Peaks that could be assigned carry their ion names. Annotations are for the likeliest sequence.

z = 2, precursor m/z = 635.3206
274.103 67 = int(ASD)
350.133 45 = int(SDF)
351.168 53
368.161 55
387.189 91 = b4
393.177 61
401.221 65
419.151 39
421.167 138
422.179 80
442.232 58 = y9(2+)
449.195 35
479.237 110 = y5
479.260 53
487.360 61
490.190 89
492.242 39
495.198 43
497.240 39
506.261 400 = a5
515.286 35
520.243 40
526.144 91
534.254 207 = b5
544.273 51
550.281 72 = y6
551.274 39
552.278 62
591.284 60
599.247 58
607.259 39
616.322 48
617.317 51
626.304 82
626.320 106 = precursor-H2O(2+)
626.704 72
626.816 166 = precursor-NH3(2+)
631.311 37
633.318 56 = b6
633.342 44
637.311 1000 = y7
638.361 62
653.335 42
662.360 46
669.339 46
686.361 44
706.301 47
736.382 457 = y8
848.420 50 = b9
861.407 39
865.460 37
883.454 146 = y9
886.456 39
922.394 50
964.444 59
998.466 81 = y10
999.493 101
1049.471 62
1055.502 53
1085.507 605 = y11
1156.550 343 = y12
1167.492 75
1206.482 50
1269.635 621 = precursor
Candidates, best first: {"LASDFVSAGSTSK": "99%"}
Modifications: none | Monoisotopic mass: 1268.6248 Da | Precursor error: +1.4 ppm | Intensity explained: 65% | Cleavages seen: 9 of 12 | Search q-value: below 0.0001 | From protein: Uncharacterized protein (SAMN05444388_103183, A0A1M5KRD3) | Location: 71-83

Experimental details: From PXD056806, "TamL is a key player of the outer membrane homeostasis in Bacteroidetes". The biological material was derived from Flavobacterium johnsoniae. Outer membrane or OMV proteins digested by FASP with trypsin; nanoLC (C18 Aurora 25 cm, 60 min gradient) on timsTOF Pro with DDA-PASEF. Conditions of this sample: medium: CYE medium. Digestion enzyme: trypsin. What were the spectra measured on? timsTOF Pro.